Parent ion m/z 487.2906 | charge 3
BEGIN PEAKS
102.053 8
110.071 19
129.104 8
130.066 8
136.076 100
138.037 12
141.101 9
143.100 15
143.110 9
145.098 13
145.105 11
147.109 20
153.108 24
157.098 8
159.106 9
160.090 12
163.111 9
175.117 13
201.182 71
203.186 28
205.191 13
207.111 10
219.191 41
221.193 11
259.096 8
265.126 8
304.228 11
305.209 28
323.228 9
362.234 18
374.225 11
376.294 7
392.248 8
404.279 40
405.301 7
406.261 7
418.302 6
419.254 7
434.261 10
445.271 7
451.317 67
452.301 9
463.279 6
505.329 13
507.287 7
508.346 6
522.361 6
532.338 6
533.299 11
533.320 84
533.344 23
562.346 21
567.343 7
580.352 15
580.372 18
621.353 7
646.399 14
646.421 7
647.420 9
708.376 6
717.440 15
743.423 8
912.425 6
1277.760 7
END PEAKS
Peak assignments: 451.317 = y1, 580.352 = y2, 743.423 = y3, 404.279 = b1, 533.320 = b2, 646.399 = b3, 717.440 = b4, 562.346 = y2-H2O, 505.329 = a2, 102.053 = Imm-E, 136.076 = Imm-Y, 305.209 = whole tag
Assignment: [iTRAQ8plex]-VEIAYEK[iTRAQ8plex]
Chance of being right: 99%
Modified residues: an iTRAQ 8-plex tag on the N-terminus and an iTRAQ 8-plex tag on K7
Formula: C53[13C]14H110N14[15N]2O19
Precursor error: -3.0 ppm
Cleavages seen: 6 of 6
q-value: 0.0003
Neutral mass: 1458.850 Da

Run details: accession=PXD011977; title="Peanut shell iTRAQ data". The biological material was derived from Arachis hypogaea. Recorded for this sample: run type: fraction series; material: shell; extract: high-pH reversed-phase peptide fraction; itraq channels: mixed treatment conditions. The digestion used trypsin. For these measurements the instrument was TripleTOF 5600.